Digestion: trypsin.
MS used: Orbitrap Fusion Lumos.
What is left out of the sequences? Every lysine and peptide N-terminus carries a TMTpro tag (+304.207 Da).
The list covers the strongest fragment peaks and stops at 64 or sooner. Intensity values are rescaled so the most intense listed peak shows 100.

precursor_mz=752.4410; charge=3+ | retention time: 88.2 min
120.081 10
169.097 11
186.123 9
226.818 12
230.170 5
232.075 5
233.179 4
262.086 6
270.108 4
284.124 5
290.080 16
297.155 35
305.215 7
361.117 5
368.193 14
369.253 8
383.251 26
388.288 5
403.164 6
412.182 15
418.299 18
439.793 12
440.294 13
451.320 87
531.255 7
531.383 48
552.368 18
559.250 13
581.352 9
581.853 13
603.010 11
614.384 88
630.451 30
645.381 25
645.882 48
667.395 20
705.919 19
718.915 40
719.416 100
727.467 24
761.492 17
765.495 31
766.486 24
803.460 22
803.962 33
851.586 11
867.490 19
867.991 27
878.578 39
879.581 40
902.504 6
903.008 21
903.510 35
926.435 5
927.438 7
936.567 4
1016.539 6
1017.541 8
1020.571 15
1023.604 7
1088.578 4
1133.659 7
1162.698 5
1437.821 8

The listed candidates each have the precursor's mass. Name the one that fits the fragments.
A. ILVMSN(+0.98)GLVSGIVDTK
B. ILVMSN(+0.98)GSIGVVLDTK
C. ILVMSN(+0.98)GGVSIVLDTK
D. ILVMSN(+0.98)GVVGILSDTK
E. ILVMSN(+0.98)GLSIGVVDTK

Answer: A

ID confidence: fairly high, 95%
Peaks accounted for:
cleaved tag 305.215
b1 418.299
y1 451.320
b2 531.383
y2 552.368
b3 630.451
y3 667.395
b4 761.492
y6 936.567
b7 1020.571
y7 1023.604
b8 1133.659